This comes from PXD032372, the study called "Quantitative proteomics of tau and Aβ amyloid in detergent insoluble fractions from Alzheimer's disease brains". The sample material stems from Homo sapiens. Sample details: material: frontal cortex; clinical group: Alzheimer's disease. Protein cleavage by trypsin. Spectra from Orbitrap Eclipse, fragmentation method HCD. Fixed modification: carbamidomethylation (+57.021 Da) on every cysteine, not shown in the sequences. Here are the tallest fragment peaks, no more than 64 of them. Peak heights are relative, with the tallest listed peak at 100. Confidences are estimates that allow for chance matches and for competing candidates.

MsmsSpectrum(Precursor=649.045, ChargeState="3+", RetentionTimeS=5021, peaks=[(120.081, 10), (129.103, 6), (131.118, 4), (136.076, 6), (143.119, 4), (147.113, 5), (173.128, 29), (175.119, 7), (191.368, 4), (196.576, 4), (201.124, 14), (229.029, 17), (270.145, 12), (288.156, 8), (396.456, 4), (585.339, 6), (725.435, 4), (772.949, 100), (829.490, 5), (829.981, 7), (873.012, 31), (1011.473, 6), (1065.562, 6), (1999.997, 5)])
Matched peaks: y_1 +R 175.119, y_5 585.339, y_11 1065.562, y_15²⁺ 772.949, y_16²⁺ +L 829.490, y_17²⁺ +S 873.012, b_2 +SL 201.124, b_3 +S 288.156, b_3-H2O 270.145, a_2 173.128
Interpretation: SLSLPILRPAGTGPPALER
Conf.: high
Monoisotopic mass: 1944.1156 Da; Explained intensity: 72%; Bond coverage: 6 of 18; Organism: Homo sapiens; Precursor neutral mass: 1944.113 Da